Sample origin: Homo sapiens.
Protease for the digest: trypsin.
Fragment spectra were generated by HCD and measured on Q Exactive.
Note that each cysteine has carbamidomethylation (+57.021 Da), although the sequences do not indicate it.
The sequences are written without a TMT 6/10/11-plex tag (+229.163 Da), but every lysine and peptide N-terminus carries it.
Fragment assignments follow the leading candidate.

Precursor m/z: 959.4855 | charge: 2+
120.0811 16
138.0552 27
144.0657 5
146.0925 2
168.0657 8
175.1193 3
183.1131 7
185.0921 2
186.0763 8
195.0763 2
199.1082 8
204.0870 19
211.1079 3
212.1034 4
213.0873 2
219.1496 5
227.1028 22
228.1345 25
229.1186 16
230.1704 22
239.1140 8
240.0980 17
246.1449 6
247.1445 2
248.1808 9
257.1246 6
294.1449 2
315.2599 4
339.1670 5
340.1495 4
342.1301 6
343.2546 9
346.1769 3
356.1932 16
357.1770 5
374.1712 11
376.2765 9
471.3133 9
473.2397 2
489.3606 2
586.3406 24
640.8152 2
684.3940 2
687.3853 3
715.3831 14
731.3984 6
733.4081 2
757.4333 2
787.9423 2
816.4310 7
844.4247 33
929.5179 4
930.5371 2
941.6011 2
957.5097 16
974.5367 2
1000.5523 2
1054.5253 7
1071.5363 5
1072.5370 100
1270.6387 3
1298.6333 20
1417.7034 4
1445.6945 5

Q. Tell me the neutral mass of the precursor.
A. 1916.956 Da, i.e. (m/z − 1.00728) × 2.

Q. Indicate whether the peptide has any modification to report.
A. No, there is none to report.

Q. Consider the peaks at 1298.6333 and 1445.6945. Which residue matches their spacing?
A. The residue mass of phenylalanine (F) is 147.0684, which matches the gap of 147.0612.

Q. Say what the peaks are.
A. 1072.5370: b7, 844.4247: b5, 228.1345: y2-H2O, 586.3406: b3, 230.1704: intact tag, 227.1028: internal-PE, 1298.6333: b9, 120.0811: F immonium, 957.5097: b6, 229.1186: y2-NH3, 356.1932: y3-H2O, 715.3831: b4, 374.1712: internal-PEF, 471.3133: b2, 343.2546: b1, 199.1082: internal-PE-CO, 1054.5253: b7-H2O, 816.4310: a5, 257.1246: internal-QQ, 246.1449: y2, 342.1301: internal-DPE, 219.1496: internal-FV-CO, 1445.6945: b10, 357.1770: y3-NH3, 315.2599: a1, 929.5179: a6, 1417.7034: a10, 1270.6387: a9, 687.3853: a4, 473.2397: internal-PEFV, 213.0873: internal-DP, 247.1445: internal-FV, 185.0921: internal-DP-CO

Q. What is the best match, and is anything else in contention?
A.
1. LQDEELDPEFVQQV	99%

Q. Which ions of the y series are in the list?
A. y2.